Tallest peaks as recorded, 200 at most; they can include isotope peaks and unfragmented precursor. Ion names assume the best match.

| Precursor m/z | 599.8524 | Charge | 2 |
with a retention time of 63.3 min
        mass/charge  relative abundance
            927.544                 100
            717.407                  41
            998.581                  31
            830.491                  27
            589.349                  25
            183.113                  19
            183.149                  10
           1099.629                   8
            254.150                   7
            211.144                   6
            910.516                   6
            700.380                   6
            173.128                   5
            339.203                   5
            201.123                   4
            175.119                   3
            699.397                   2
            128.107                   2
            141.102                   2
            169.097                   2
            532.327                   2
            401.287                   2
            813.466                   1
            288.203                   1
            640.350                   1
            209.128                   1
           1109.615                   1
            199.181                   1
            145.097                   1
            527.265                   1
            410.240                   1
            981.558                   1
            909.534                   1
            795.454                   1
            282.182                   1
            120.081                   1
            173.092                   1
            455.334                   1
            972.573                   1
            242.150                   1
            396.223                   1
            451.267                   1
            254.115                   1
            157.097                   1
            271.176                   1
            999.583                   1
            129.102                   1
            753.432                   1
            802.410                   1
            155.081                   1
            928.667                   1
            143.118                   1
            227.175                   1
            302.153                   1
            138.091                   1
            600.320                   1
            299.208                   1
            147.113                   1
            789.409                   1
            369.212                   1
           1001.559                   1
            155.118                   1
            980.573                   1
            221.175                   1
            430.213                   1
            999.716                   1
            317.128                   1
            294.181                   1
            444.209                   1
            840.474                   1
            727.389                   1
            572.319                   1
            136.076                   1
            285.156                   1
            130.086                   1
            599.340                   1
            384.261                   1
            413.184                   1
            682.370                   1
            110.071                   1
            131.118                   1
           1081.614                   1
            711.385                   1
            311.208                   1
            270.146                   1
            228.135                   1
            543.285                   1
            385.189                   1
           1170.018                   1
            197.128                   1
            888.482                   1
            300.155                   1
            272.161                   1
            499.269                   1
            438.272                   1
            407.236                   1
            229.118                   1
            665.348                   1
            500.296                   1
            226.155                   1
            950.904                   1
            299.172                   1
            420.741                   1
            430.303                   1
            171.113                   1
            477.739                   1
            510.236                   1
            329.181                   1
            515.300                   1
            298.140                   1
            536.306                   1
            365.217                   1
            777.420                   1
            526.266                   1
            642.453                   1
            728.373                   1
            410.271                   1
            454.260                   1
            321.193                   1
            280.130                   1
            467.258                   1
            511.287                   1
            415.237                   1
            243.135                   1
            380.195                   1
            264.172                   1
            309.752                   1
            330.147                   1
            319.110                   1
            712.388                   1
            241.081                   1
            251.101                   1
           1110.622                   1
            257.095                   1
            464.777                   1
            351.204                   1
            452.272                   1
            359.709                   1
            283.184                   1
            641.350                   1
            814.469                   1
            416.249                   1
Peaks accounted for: 927.544 is y8; 717.407 is y6; 998.581 is y9; 830.491 is y7; 589.349 is y5; 183.113 is b2-H2O; 183.149 is internal PL-CO; 1099.629 is y10; 254.150 is b3-H2O; 211.144 is internal PL; 910.516 is y8-NH3; 700.380 is y6-NH3; 173.128 is a2; 339.203 is internal PLQ; 201.123 is b2; 175.119 is y1; 141.102 is internal AP-CO; 169.097 is internal AP; 532.327 is y4; 401.287 is y3; 813.466 is y7-NH3; 288.203 is y2; 640.350 is internal PLQGMI; 199.181 is internal IL-CO; 145.097 is internal TA-CO; 527.265 is internal PLQGM; 410.240 is internal APLQ; 981.558 is y9-NH3; 282.182 is internal APL; 173.092 is internal TA; 242.150 is internal LQ; 396.223 is internal PLQG; 271.176 is y2-NH3; 999.583 is y9 M+1; 155.081 is internal TA-H2O; 227.175 is internal IL; 302.153 is internal GMI; 369.212 is b4; 430.213 is internal LQGM; 317.128 is internal QGM; 572.319 is y5-NH3; 384.261 is y3-NH3; 1081.614 is y10-H2O; 270.146 is internal TAP; 272.161 is b3; 407.236 is y7-NH3++; 299.172 is internal LQG; 515.300 is y4-NH3; 415.237 is internal GMIL; 351.204 is b4-H2O; 283.184 is internal APL M+1; 641.350 is internal PLQGMI M+1; 814.469 is y7-NH3 M+1
Peptide matches: {"VTAPLQGMILR": 0.99}
Elemental formula: C53H95N15O14S | Calculated mass: 1197.6904 Da | Error: -0.1 ppm | Cleavages seen: 10 of 10 | Termini: one end was not made by the enzyme | Stretches of unproven order: none

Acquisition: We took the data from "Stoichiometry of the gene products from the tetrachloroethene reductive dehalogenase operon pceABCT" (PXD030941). Proteins were digested with trypsin. Acquisition was done on Orbitrap Exploris 480.